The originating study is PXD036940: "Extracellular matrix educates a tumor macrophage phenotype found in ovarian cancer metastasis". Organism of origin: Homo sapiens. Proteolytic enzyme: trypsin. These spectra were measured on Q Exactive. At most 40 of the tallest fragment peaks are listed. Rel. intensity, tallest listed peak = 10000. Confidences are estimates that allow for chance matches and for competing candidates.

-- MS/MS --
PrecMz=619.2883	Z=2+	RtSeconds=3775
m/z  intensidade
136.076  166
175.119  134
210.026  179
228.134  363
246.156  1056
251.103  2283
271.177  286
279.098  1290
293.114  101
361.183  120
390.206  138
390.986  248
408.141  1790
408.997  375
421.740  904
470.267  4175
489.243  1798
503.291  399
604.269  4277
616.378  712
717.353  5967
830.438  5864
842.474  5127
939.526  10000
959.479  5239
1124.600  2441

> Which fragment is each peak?
mz,ion
175.119,y1 +R
246.156,y2 +A
361.183,y3 +D
489.243,y4 +Q
604.269,y5 +D
717.353,y6 +I
830.438,y7 +L
959.479,y8 +E
279.098,b2 +DY
408.141,b3 +E
251.103,a2
293.114,int(YE)
136.076,imm(Y)

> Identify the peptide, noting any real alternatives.
DYELIDQDAR
ID confidence: 99%